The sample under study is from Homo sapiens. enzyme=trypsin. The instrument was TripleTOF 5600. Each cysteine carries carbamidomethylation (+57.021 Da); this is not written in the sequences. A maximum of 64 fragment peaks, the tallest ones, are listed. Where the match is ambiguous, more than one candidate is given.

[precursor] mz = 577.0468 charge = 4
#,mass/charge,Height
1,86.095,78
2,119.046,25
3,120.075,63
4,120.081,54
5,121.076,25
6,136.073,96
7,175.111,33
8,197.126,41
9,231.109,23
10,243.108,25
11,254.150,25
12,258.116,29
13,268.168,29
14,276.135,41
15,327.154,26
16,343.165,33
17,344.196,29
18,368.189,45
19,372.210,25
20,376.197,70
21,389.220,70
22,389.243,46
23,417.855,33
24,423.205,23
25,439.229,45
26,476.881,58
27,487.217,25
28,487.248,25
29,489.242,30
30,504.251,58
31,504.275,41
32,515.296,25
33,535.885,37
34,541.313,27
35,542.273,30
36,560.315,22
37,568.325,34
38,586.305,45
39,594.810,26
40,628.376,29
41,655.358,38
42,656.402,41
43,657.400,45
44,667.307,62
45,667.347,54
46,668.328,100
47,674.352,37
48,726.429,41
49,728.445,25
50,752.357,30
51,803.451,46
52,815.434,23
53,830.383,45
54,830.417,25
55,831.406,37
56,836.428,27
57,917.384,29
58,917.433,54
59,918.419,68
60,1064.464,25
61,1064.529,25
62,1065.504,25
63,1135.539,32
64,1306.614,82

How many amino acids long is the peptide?
Residues: 20.

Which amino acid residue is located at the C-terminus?
R, arginine.

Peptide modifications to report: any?
Nope.

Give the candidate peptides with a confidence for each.
QFLPVAFPVGNAFSYYQSNR
Match confidence: 0.99
Competing matches: none found

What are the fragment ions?
y_3 at 376.197, y_4 at 504.251, y_5 at 667.307, y_6 at 830.383, y_7 at 917.433, y_8 at 1064.464, y_9 at 1135.539, y_11 at 1306.614, b_2 at 276.135, b_3 at 389.220, b_6 at 656.402, b_7 at 803.451, y_4-NH3 at 487.217, b_2-H2O at 258.116, b_5-NH3 at 568.325, a_6 at 628.376, int. GNA at 243.108, int. PVG at 254.150, int. PVA at 268.168, int. FPV at 344.196, int. PVGN at 368.189, int. PVGNA at 439.229, int. PVGNAF at 586.305, imm. L/I at 86.095, imm. F at 120.081, imm. Y at 136.073

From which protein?
Endoplasmic reticulum transmembrane helix translocase (ATP13A1, Q9HD20), residues 188 to 207.

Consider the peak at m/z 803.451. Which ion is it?
At m/z 803.451: b_7, corresponding to the first 7 residues (QFLPVAF), charge 1+.

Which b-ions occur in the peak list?
b2, b3, b6 and b7.

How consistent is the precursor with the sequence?
Referenced to the computed m/z of 577.0405, the error is +11.0 ppm.